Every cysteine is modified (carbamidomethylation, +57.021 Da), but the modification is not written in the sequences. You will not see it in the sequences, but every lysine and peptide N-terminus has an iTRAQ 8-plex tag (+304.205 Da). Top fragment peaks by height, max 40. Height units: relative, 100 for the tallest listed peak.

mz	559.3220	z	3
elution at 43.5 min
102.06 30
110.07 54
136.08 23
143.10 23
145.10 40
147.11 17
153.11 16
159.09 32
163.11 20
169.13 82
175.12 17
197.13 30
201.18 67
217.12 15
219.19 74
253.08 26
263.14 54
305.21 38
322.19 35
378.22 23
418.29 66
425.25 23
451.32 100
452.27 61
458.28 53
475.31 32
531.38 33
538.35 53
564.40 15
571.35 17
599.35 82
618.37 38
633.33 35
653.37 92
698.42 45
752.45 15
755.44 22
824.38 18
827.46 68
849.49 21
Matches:
#1 FFVEPVN(+0.98)SK (prob. 0.99)
PTMs: deamidation on N7
Theoretical neutral mass: 1674.9442 Da
Intensity explained: 38%
Cleavages seen: 8 of 8
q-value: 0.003
From protein: Phosphatidylinositol-3-phosphatase SAC1 (C7M84_019424, A0A423SER4)
Position in protein: 18-26
Protein's organism: Penaeus vannamei
Fragment assignments:
- immonium E, 102.06
- y5^2, 425.25
- y1, 451.32
- b1, 452.27
- y2, 538.35
- a2, 571.35
- b2, 599.35
- y3, 653.37
- b3, 698.42
- y4, 752.45
- b4, 827.46
- y5, 849.49

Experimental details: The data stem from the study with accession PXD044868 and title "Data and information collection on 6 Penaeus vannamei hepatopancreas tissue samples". The sample is from Penaeus vannamei. Sample conditions: material: hepatopancreas; treatment: white spot syndrome virus infection; time: 12 h post infection. Protein digestion was performed with trypsin. The data come from Q Exactive HF.